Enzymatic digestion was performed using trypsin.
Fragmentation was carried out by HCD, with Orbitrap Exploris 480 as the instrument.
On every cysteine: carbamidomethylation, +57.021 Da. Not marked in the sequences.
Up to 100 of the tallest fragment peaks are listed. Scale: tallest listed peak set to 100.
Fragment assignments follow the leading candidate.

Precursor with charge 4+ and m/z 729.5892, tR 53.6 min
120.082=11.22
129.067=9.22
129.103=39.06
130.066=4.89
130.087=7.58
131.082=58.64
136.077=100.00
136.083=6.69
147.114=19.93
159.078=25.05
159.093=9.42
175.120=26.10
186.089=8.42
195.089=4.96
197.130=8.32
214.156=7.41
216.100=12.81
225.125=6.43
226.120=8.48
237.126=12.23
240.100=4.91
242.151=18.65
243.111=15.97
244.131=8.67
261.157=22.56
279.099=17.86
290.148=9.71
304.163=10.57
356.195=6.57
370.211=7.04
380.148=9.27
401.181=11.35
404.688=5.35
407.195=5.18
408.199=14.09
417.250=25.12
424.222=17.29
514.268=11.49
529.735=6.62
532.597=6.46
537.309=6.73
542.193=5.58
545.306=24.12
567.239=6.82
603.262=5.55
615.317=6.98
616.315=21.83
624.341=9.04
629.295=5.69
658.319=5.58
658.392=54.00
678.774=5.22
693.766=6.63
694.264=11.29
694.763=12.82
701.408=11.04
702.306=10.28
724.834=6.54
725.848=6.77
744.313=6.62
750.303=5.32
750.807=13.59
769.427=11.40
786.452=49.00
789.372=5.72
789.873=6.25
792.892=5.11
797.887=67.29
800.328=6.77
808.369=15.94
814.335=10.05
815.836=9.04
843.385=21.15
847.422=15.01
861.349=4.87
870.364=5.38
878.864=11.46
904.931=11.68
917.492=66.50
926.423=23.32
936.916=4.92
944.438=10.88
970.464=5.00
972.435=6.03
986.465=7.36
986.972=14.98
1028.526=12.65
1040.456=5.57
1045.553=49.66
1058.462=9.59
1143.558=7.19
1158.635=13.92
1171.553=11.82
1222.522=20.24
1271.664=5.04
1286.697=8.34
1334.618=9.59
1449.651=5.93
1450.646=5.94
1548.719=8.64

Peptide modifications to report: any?
No, nothing to report.

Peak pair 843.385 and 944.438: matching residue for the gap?
Gap 101.053: threonine (T), residue mass 101.048.

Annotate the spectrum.
147.114 is y1 +K, 261.157 is y2 +N, 131.082 is y2^2, 424.222 is y3 +Y, 537.309 is y4 +L, 624.341 is y5 +S, 797.887 is y12^2, 847.422 is y13^2 +V, 904.931 is y14^2 +D, 986.465 is y15^2 +Y, 567.239 is b5, 843.385 is b7 +YL, 944.438 is b8 +T, 1222.522 is b10 +YD, 129.103 is y1-18, 130.087 is y1-17, 244.131 is y2-17, 407.195 is y3-17, 304.163 is y5-17^2, 789.372 is y12-17^2, 926.423 is b8-18, 380.148 is int(TYD), 808.369 is int(PFREYD), 120.082 is immonium F, 136.077 is immonium Y, 159.093 is immonium W, 789.873 is y12-17^2 13C, 986.972 is y15^2 13C

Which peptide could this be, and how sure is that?
AWDHGYLTYDVPFREYDYSLYNK - 99%